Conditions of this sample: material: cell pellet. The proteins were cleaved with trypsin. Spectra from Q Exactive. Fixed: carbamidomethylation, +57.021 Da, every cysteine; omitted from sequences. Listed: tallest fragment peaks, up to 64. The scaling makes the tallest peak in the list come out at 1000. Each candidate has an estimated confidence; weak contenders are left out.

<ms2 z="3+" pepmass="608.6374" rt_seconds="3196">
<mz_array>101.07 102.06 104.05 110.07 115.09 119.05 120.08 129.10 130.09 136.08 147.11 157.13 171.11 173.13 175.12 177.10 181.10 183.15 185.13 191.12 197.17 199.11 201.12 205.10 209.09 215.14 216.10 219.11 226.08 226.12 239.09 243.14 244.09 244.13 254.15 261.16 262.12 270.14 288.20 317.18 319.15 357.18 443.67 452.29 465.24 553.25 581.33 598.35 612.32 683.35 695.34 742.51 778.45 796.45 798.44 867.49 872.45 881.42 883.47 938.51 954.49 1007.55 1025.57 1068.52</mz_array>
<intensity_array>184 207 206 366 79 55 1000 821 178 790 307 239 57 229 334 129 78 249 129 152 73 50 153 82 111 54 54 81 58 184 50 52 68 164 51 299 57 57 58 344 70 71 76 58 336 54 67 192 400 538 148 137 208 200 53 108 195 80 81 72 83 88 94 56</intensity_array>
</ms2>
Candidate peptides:
#1 TRLVATDDAWYDELR	0.90
Modified residues: none; Neutral mass: 1822.890 Da; Stretches of unproven order: T1-D8, Y11-E13
Explained peaks: 102.06 [Imm-E]; 136.08 [Imm-Y]; 175.12 [y(1)]; 288.20 [y(2)]; 695.34 [y(5)]; 872.45 [b(8)]; 881.42 [y(6)]